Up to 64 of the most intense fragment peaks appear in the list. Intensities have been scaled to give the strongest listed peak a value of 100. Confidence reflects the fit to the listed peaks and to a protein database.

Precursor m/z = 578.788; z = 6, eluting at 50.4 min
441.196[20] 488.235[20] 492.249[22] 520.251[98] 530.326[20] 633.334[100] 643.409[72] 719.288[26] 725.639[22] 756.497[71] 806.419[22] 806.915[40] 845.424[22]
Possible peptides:
* ARYELPDLDYDYSALAPHISGEINELHHTK	60%
Neutral mass: 3466.684 Da
Explained peaks: 441.196 (int(PDLD)) | 520.251 (b4) | 633.334 (b5) | 719.288 (int(PDLDYD)) | 806.419 (y14(2+)) | 806.915 (y14(2+) 13C) | 845.424 (b7)

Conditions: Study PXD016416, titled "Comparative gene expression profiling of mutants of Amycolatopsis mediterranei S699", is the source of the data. Species sampled: Amycolatopsis mediterranei S699. Sample conditions: material: cells. Enzymatic digestion was performed using trypsin. Which instrument? Q Exactive.